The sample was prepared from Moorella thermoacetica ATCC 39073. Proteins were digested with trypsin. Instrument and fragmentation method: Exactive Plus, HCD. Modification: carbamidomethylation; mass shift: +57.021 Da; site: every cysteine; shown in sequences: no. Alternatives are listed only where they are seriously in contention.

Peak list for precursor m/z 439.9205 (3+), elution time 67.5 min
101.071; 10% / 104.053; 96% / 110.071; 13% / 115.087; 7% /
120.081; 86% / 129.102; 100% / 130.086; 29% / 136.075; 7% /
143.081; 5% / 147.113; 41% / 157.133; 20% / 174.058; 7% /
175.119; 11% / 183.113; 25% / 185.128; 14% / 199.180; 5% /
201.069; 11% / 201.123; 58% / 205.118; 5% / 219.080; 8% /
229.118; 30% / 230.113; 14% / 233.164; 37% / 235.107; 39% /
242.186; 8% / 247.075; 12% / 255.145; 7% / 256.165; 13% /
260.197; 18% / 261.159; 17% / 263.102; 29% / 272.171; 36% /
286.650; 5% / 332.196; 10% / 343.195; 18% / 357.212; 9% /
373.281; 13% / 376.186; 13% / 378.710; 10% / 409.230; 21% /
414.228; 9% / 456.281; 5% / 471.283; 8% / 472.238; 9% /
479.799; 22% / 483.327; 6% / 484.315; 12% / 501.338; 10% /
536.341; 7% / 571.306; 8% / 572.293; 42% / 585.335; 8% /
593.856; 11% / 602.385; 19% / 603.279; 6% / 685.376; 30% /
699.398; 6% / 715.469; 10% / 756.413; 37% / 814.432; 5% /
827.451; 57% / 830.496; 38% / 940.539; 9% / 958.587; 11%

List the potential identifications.
MDLKDITQLIK
How sure: 99%

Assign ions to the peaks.
y_1 147.11, y_2 260.20, y_3 373.28, y_4 501.34, y_5 602.39, y_6 715.47, y_7 830.50, y_8 958.59, y_8 2+ 479.80, y_9 2+ 536.34, y_10 2+ 593.86, b_2 247.08, b_5 603.28, y_1-H2O 129.10, y_1-NH3 130.09, y_2-H2O 242.19, y_4-H2O 483.33, y_4-NH3 484.32, y_8-NH3 2+ 471.28, y_10-NH3 2+ 585.34, a_2 219.08, int(ITQ) 343.20, int(DLK) 357.21, int(ITQL) 456.28, int(DLKD) 472.24, Q immonium 101.07, M immonium 104.05
Probably mixed in: LDFLAALYHPR (3+), giving y_1 175.12, b_2 229.12, y_2 272.17, b_3 376.19, y_3 409.23, y_4 572.29, y_5 685.38, y_6 756.41, y_7 827.45, y_8 940.54